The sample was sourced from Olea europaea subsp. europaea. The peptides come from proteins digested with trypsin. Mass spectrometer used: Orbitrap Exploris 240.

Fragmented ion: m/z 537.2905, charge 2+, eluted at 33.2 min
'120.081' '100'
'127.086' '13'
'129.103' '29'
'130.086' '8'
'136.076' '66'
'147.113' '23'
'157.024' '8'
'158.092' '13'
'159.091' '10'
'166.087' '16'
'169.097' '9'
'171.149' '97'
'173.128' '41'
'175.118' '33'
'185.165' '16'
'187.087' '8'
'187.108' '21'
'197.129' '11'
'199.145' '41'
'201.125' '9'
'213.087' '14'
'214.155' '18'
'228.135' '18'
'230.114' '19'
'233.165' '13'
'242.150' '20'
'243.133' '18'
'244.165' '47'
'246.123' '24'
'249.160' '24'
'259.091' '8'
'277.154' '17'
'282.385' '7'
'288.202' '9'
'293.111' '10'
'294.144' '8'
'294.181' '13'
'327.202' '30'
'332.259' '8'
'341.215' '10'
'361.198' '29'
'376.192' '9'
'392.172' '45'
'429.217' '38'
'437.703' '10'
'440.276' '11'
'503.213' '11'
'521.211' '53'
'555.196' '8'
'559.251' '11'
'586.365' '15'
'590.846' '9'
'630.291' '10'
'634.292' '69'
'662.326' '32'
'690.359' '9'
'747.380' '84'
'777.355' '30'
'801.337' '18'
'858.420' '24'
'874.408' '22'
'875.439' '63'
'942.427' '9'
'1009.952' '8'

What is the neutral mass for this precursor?
With 1.00728 as the proton mass, (m/z − 1.00728) × 2 = 1072.566 Da.

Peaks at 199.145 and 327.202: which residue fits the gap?
The gap amounts to 128.057; the matching residue is glutamine (Q) at residue mass 128.059.

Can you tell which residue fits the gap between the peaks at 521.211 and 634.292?
The spacing comes out at 113.081. That corresponds to leucine or isoleucine (L/I), residue mass 113.084.

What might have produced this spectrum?
VVQLIEGCGR
Confidence in the match: 99%

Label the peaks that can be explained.
158.092 y1-NH3, 171.149 a2, 175.118 y1, 199.145 b2, 327.202 b3, 341.215 int VQL, 392.172 y4, 429.217 y8-H2O²⁺, 521.211 y5, 634.292 y6, 747.380 y7, 858.420 y8-NH3, 875.439 y8